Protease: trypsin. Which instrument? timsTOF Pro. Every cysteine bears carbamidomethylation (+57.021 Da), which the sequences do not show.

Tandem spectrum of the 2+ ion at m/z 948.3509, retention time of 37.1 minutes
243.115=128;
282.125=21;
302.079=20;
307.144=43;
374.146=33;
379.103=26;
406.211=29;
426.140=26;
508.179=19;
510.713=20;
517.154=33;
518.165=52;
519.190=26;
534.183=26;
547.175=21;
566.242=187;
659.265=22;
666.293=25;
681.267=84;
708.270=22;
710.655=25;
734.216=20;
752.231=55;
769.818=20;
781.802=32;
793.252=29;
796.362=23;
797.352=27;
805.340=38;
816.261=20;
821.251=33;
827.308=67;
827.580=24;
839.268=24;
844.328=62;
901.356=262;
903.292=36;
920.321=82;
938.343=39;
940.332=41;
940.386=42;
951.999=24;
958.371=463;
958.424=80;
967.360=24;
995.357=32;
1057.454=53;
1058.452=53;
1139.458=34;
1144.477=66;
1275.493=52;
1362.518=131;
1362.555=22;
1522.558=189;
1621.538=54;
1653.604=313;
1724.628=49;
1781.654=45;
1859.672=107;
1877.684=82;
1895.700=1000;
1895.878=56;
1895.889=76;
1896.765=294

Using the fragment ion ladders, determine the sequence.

Precursor: m/z 948.3509; charge: 2+; neutral mass: 1894.687 Da.

y-ion ladder, read starting at the C-terminus, from H2O plus a proton (19.018):
y2 307.144: +288.126 = tentatively C(+57.02) + K, order unknown
y3 406.211: +99.067 = V
y4 566.242: +160.031 = C(+57.02)
y5 681.267: +115.025 = D
y6 844.328: +163.061 = Y
y7 901.356: +57.028 = G
y8 958.371: +57.015 = G
y9 1057.454: +99.083 = V
y10 1144.477: +87.023 = S
y(n) 1653.604: +509.127 = an open gap
y(n) 1724.628: +71.024 = A
y(n) 1781.654: +57.026 = G
The whole peptide (MH+) lies 114.04 above the last y ion, matching N

b ladder from the N-terminus, baseline proton = 1.007:
b(n) 752.231: +751.224 = an open gap
b(n) 839.268: +87.037 = S
b(n) 938.343: +99.075 = V
b(n) 995.357: +57.014 = G

Together the steps give NGA[gap 509.127]SVGGYDCV[gap 288.126], with each open stretch written as its mass.

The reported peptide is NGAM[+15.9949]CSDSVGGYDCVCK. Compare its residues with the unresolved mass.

Gap 509.127 -> M[+15.9949]C[+57.0215]SD (509.125)
Gap 288.126 -> C[+57.0215]K (288.126)
Peptide mass: 1894.695 Da (calculated).

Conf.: 99%
Fragment annotation:
- y2, 307.144
- y3, 406.211
- y4, 566.242
- y5, 681.267
- y6, 844.328
- y7, 901.356
- y8, 958.371
- y9, 1057.454
- y10, 1144.477
- y14, 1653.604
- y14++, 827.308
- y15, 1724.628
- y16, 1781.654
- b7, 752.231
- b8, 839.268
- b9, 938.343
- b10, 995.357
- b7-H2O, 734.216
- b8-H2O, 821.251
- b9-H2O, 920.321
- a10, 967.360
- prec, 1895.700
- y9 isotope, 1058.452